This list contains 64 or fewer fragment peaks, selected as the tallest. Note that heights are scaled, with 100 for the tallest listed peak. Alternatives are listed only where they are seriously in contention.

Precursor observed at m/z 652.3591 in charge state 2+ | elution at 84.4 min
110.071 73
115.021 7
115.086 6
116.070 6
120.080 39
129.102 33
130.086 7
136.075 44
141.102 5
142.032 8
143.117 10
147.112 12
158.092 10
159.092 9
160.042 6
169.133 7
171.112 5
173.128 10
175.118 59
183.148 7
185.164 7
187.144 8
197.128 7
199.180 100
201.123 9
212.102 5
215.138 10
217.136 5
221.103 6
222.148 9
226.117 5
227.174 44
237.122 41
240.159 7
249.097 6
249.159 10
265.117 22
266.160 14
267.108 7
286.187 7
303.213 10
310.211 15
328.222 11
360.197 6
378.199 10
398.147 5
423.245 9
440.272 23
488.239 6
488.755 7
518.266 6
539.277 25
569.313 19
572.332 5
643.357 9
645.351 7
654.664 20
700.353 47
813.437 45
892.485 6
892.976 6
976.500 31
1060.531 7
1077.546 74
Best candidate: LITYLMEHKR
Probability correct: 99%
Chemical formula: C59H98N16O15S
Calculated monoisotopic mass: 1302.7118 Da
Precursor error: -6.3 ppm
Explained intensity: 72%
Bond coverage: 8 of 9
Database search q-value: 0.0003
Peak assignments: a(2) = 199.180 | y(8) = 1077.546 | immonium H = 110.071 | y(1) = 175.118 | y(5) = 700.353 | y(6) = 813.437 | immonium Y = 136.075 | b(2) = 227.174 | int. TY-28 = 237.122 | y(7) = 976.500 | y(8)^2+ = 539.277 | y(3) = 440.272 | int. TY = 265.117 | y(4) = 569.313 | b(3)-18 = 310.211 | int. HK = 266.160 | b(3) = 328.222 | int. ITY = 378.199 | int. IT = 215.138 | y(2) = 303.213 | y(1)-17 = 158.092 | y(3)-17 = 423.245 | precursor-18^2+ = 643.357 | int. IT-28 = 187.144 | y(7)^2+ = 488.755 | int. EH = 267.108 | int. IT-18 = 197.128 | y(2)-17 = 286.187 | int. EH-18 = 249.097 | int. MEH = 398.147

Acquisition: The specimen is from Homo sapiens. Proteolysis was carried out with trypsin. Mass spectrometer: Q Exactive. Fragmentation method: HCD.